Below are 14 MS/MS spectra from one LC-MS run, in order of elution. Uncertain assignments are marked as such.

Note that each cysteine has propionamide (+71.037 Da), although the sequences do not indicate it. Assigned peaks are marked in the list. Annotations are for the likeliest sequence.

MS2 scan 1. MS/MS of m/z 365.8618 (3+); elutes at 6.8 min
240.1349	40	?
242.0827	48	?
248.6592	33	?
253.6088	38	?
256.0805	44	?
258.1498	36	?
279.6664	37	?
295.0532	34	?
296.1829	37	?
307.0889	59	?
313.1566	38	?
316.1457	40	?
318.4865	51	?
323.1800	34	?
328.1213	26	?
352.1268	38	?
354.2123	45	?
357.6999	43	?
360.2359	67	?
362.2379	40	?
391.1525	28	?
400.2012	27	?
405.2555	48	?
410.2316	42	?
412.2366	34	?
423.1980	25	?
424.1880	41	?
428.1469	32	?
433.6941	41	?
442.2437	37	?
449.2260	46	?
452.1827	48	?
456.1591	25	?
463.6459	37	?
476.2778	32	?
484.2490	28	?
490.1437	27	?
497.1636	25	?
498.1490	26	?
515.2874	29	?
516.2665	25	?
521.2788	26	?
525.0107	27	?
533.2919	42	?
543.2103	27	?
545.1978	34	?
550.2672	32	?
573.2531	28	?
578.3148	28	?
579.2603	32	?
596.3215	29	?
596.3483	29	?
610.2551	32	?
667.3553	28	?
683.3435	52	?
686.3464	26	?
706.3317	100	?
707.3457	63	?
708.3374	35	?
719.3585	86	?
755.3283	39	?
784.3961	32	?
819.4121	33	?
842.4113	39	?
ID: no peptide assigned

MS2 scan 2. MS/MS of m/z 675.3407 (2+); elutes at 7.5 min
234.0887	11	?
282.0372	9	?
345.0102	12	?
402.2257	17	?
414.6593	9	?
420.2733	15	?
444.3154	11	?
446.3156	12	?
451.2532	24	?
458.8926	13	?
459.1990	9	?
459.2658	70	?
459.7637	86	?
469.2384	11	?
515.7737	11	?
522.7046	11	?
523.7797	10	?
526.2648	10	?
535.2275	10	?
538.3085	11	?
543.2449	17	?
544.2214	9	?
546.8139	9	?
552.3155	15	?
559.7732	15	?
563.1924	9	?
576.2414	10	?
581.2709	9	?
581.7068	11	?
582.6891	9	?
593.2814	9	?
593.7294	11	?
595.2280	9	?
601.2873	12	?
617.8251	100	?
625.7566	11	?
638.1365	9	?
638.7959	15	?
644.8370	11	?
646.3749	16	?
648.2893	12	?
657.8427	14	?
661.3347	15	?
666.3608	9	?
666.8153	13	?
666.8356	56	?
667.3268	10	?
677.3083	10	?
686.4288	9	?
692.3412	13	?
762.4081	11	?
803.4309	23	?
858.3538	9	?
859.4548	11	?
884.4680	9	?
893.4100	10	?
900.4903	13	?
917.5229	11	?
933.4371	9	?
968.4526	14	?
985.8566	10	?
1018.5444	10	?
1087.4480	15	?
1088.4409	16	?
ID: no peptide assigned

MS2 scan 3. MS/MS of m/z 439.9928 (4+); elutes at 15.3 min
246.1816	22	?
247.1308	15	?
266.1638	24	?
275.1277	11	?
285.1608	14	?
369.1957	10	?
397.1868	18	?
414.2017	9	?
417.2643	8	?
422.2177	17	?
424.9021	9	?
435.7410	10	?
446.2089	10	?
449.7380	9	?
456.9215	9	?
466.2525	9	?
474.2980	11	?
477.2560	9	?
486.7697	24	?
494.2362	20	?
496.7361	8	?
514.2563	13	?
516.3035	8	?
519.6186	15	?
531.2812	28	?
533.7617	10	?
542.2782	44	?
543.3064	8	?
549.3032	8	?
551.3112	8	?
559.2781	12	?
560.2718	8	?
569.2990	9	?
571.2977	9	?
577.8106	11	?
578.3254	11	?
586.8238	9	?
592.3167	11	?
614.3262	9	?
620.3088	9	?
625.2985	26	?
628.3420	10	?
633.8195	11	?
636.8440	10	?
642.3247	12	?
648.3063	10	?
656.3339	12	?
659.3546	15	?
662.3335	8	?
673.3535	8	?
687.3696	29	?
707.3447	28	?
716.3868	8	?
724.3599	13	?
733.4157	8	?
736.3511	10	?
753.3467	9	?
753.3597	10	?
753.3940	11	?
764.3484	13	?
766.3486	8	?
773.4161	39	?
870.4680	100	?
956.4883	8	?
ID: not identified

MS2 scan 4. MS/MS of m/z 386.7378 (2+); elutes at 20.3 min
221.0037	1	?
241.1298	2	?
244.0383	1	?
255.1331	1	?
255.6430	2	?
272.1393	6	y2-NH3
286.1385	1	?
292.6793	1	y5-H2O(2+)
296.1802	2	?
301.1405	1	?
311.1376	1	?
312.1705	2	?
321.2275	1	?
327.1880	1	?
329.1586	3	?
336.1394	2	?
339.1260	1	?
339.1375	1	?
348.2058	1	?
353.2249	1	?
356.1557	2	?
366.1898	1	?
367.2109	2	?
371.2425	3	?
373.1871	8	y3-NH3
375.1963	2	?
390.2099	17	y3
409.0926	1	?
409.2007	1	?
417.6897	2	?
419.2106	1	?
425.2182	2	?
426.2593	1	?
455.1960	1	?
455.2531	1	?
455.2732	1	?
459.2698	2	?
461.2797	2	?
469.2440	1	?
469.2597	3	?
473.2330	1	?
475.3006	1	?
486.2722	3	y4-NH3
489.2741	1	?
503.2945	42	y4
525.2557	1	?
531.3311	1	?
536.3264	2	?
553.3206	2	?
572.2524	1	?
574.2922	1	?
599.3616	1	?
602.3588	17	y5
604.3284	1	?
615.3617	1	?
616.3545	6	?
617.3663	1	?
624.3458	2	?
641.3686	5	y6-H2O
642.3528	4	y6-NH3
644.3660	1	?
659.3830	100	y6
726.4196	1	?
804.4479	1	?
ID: IGVITNR
Confidence: 90%
Modifications: none; Precursor error: +1.0 ppm; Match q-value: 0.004; Protein: Small ribosomal subunit protein eS4, X isoform (RPS4X, P62701); Organism: Homo sapiens

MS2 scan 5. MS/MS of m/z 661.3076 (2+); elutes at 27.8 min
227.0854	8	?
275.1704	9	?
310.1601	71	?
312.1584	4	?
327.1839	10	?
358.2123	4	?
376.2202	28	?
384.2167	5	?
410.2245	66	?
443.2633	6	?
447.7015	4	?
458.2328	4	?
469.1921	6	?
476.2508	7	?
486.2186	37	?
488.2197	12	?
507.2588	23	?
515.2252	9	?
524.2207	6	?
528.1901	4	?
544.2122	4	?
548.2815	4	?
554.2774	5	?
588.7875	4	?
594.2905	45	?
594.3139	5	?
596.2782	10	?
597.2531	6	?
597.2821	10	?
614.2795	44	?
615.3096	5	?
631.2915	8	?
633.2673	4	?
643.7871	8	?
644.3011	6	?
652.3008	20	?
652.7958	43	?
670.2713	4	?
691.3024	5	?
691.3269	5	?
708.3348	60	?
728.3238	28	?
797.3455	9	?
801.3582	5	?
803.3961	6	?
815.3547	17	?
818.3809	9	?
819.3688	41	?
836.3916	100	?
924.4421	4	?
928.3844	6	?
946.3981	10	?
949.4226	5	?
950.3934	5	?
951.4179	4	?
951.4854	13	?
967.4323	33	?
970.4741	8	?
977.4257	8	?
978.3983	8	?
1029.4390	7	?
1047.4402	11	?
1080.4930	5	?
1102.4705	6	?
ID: no reliable match

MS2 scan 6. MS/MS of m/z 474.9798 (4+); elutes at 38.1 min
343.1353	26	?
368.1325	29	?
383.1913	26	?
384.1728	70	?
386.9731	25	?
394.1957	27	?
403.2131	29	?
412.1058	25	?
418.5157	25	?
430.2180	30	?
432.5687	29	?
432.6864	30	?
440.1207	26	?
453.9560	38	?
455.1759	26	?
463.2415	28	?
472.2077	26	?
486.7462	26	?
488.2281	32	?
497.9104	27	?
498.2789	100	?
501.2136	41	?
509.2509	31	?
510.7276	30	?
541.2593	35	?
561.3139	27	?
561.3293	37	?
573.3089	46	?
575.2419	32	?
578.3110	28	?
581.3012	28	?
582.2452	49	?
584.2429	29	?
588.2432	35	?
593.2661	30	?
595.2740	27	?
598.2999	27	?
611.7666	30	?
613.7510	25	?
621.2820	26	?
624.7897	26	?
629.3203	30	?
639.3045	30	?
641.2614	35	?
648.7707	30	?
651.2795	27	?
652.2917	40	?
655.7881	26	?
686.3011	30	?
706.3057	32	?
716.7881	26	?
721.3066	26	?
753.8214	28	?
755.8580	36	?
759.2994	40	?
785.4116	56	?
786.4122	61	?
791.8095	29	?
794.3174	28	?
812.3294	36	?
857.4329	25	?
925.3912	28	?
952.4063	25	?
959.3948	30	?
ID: no confident match

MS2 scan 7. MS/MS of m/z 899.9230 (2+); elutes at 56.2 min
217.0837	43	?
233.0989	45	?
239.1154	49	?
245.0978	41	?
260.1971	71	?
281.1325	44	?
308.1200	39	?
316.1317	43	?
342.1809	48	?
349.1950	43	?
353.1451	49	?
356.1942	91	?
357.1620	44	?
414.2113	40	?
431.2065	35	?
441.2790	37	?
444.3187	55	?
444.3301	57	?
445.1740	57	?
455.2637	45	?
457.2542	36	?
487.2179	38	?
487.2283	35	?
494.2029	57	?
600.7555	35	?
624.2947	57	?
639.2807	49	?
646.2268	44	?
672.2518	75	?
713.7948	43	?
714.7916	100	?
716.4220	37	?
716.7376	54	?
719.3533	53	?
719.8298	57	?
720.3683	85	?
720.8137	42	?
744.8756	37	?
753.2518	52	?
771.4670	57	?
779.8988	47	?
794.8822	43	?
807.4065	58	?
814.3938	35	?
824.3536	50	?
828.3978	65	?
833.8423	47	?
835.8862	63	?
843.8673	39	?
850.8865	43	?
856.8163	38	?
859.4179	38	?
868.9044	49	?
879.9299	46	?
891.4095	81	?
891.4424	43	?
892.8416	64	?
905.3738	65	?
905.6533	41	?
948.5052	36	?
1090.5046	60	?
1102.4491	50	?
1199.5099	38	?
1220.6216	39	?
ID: unidentified

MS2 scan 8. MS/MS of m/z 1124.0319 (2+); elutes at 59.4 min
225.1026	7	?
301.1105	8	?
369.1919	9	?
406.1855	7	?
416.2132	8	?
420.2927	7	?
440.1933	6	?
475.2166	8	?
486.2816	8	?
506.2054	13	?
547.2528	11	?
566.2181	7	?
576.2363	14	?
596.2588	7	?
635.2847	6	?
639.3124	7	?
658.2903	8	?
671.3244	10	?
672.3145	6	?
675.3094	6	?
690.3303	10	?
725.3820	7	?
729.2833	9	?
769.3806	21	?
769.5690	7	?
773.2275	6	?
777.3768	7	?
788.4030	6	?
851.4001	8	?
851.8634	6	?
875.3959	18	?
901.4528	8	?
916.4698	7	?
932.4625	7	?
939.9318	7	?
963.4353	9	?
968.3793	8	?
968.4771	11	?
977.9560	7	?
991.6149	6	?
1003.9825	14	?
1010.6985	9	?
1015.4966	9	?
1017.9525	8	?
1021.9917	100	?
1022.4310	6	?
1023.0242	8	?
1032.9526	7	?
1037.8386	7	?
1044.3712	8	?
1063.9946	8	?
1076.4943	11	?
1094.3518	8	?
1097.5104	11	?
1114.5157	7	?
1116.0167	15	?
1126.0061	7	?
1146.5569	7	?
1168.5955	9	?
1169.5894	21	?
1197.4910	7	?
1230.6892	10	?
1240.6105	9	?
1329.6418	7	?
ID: unidentified

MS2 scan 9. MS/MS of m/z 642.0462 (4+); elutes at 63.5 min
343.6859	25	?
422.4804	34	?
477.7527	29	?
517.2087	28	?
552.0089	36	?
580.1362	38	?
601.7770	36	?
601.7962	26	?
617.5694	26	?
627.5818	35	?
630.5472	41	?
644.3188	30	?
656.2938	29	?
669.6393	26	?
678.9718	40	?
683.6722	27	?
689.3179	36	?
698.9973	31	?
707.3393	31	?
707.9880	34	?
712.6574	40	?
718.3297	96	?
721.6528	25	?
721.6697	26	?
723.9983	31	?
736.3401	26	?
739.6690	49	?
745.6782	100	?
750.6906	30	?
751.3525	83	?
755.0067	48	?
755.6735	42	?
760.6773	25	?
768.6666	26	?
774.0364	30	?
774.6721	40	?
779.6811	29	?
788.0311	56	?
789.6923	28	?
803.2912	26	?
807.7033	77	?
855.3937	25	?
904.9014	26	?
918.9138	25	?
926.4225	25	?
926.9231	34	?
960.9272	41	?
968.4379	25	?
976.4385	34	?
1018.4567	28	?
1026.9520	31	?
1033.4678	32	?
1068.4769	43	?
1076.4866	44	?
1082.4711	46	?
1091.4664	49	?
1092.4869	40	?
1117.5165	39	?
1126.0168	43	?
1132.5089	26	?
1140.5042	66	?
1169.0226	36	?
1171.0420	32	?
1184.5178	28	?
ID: no reliable match

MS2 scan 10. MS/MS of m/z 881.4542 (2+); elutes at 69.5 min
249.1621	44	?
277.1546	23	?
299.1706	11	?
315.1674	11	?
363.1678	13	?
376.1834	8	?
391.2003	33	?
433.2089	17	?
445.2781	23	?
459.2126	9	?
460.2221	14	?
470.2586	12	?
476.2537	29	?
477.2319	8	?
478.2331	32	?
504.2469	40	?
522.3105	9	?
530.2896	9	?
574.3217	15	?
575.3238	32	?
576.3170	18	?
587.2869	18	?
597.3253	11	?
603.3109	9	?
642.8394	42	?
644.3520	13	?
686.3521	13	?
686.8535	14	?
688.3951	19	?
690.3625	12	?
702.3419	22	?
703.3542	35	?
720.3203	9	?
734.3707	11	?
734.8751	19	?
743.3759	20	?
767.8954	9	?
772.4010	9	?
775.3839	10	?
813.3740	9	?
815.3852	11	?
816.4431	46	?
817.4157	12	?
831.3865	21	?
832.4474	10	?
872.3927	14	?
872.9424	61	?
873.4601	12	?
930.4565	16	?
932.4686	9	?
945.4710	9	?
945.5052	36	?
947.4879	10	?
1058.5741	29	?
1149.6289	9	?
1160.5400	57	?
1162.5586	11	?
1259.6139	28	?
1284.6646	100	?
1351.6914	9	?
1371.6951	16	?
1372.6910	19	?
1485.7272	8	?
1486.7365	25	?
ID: no confident match

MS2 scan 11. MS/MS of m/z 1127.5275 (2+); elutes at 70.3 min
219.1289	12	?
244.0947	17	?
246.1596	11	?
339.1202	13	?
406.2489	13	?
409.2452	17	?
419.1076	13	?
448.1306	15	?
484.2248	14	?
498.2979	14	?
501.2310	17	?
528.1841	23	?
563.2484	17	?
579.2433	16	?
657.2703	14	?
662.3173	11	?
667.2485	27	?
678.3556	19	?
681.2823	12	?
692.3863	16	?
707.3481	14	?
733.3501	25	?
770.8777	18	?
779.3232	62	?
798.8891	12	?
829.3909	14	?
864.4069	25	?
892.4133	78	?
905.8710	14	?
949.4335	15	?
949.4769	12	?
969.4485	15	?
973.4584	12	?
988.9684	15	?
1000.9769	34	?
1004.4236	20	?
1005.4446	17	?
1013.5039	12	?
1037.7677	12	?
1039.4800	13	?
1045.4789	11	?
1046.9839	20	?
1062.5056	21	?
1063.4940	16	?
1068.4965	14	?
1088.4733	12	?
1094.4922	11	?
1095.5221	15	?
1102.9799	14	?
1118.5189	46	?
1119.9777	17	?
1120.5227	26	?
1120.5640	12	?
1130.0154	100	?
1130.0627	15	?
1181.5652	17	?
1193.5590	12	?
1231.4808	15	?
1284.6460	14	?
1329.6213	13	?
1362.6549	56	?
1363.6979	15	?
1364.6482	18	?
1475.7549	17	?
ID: unassigned

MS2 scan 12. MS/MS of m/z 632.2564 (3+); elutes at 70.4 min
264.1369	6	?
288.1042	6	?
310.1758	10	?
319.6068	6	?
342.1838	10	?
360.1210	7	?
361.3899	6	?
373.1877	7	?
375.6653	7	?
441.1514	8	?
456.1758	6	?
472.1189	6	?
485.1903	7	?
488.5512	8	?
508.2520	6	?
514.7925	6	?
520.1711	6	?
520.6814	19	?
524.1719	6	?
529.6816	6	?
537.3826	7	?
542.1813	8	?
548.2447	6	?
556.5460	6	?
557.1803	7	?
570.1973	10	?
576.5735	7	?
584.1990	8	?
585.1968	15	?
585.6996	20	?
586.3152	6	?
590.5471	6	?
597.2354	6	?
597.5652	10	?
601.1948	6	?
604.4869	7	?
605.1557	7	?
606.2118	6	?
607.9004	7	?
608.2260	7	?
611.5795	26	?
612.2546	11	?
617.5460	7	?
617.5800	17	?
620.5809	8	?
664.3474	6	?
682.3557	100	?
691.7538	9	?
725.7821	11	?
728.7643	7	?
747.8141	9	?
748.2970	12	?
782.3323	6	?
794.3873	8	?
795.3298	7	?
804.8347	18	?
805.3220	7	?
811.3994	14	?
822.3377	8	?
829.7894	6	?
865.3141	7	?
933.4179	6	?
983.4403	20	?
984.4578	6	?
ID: no confident match

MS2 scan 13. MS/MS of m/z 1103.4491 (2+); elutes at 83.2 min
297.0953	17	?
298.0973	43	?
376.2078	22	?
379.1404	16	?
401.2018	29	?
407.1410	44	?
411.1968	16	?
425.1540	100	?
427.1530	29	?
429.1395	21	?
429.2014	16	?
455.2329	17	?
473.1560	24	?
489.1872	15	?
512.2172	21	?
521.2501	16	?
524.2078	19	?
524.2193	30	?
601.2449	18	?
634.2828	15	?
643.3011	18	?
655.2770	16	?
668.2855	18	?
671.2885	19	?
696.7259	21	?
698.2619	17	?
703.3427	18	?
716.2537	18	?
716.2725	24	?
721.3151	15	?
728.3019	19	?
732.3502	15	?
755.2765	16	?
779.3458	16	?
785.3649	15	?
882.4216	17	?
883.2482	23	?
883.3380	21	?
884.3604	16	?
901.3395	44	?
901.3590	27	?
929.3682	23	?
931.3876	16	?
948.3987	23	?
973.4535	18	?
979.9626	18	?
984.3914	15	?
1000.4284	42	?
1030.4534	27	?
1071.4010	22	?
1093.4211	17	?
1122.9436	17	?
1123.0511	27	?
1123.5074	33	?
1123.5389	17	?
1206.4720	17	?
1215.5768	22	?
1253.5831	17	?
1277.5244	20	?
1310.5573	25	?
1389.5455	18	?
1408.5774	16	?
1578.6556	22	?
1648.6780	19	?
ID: unidentified

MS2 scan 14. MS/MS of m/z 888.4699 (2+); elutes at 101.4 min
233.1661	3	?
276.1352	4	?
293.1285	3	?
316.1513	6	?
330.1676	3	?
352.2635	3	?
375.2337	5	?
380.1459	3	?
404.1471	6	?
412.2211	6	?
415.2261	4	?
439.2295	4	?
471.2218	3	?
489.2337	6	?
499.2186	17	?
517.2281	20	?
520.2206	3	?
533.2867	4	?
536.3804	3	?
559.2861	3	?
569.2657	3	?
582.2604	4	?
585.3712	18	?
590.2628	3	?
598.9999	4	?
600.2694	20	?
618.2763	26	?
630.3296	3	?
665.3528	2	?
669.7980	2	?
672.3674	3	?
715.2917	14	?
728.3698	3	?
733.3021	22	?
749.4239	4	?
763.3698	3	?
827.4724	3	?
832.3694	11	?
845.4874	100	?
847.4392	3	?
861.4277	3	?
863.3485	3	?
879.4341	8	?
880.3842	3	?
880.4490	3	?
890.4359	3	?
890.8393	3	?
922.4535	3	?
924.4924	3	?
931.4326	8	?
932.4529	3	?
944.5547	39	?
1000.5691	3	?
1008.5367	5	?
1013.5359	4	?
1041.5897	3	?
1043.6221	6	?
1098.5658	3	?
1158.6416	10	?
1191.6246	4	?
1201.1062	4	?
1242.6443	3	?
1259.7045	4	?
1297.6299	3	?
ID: unknown

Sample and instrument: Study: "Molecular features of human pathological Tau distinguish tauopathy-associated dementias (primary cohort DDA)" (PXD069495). The material is from Homo sapiens. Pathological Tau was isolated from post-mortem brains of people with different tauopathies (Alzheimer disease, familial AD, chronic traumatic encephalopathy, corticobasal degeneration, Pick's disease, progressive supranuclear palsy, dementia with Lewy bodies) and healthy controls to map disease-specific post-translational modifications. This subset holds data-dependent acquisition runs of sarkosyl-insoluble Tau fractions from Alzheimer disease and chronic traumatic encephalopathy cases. Protease: trypsin. The mass spectrometer was timsTOF Pro.